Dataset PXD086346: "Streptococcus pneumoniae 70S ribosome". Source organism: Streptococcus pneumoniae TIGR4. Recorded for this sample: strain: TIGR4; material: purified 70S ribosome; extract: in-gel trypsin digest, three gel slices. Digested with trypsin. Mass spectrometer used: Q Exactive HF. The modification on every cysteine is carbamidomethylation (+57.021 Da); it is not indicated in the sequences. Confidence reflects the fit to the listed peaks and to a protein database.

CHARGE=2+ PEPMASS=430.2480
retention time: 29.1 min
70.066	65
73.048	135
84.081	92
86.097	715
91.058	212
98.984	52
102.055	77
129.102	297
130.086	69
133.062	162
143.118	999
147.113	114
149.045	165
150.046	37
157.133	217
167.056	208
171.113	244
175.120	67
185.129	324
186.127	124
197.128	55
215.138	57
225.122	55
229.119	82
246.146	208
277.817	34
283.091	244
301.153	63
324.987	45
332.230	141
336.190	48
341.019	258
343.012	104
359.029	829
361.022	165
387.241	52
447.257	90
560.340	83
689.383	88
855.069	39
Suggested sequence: GLEIDGKK (0.99)
PTMs: none | Monoisotopic mass: 858.4811 Da | Precursor mass error: +0.4 ppm | Share of listed intensity explained: 44% | Bond coverage: 5 of 7 | Source protein: Pseudouridine synthase (rluB, A0A0H2URG9) | Taxon: Streptococcus pneumoniae | Measured neutral mass: 858.481 Da
Ion assignments:
y1: 147.113
y3: 332.230
y4: 447.257
y5: 560.340
y6: 689.383
b2: 171.113
y1-H2O: 129.102
y1-NH3: 130.086
y6-H2O(2+): 336.190
a2: 143.118
internal-DGK: 301.153
Imm-K-NH3: 84.081
Imm-L/I: 86.097
Imm-E: 102.055